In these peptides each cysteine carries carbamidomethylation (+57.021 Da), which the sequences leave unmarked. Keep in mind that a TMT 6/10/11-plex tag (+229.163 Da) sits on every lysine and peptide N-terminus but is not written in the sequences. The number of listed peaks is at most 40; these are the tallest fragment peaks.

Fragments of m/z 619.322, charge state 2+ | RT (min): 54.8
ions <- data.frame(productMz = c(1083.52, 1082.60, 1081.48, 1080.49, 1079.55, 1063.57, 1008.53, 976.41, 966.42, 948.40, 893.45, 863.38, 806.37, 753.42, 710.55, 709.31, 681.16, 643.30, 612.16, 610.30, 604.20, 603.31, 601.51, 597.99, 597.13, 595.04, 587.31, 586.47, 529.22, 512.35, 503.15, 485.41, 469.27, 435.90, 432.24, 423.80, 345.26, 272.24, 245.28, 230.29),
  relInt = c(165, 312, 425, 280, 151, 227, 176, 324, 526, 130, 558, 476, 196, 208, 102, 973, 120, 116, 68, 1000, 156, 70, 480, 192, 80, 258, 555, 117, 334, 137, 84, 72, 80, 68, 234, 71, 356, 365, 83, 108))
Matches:
1) DSYNPGISR | firm
Modified residues: only the fixed ones
Intensity explained: 47%
Bonds covered: 6 of 8
Taxon: Paratrimastix pyriformis
Order not fixed by the main ion series: S2-Y3, P5-G6
Annotation: 610.30 parent-H2O++, 709.31 b4, 893.45 y8, 863.38 b6, 345.26 b1, 529.22 y5, 976.41 b7, 432.24 b2 or y4, 1063.57 b8, 806.37 y7 or b5, 512.35 y5-NH3, 643.30 y6

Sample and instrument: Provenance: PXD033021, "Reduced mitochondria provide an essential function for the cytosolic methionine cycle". The sample under study is from Paratrimastix pyriformis. Cleaved with trypsin. MS instrument: Orbitrap Fusion | fragmentation: CID. Fragment masses are of low resolution, good to about 0.5 m/z.